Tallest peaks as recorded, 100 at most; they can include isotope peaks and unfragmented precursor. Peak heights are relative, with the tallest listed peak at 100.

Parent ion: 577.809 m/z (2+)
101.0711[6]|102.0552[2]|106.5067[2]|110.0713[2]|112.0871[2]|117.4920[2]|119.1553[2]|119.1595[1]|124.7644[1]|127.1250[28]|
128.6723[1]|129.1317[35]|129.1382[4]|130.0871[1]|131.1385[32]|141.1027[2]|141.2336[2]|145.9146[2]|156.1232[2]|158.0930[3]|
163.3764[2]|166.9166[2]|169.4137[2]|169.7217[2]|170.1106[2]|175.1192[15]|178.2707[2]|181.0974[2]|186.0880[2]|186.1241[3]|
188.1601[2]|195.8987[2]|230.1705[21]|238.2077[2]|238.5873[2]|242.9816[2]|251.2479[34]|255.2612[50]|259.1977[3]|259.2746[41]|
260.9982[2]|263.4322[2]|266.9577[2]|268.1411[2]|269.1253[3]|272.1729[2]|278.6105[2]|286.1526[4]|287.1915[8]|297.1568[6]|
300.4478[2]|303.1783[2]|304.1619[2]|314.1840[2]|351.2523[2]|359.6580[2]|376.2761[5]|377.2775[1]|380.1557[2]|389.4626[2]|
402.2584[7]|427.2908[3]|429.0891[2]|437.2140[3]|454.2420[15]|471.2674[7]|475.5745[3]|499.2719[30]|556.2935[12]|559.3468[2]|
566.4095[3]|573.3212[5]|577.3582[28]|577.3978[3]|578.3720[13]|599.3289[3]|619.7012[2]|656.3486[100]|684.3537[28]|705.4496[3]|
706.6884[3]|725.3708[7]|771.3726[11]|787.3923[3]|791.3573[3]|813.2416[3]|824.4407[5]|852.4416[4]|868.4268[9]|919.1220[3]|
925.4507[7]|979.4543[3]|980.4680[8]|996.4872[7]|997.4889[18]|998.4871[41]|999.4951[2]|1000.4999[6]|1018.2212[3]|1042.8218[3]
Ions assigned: 101.07 immonium Q, 112.09 immonium R-NH3, 127.13 reporter ion, 129.13 reporter ion, 129.14 reporter ion, 131.14 reporter ion, 158.09 y1-NH3, 175.12 y1, 230.17 intact tag, 259.20 a1, 286.15 y2-NH3, 287.19 b1, 297.16 internal QPA, 303.18 y2, 454.24 y4-NH3, 471.27 y4, 499.27 b3, 556.29 b4, 599.33 y5, 656.35 y6, 684.35 b5, 771.37 y7, 852.44 b7, 868.43 y8
First choice: [+229.1629]-GPN[+0.9840]GQPAQR
Confidence: very high, 99%
Bond coverage: 7 of 8 | Precursor neutral mass: 1153.603 Da

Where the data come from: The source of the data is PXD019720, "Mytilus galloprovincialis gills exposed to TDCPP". Sample organism: Mytilus galloprovincialis. Proteolytic enzyme: trypsin. Source instrument: LTQ Orbitrap Elite.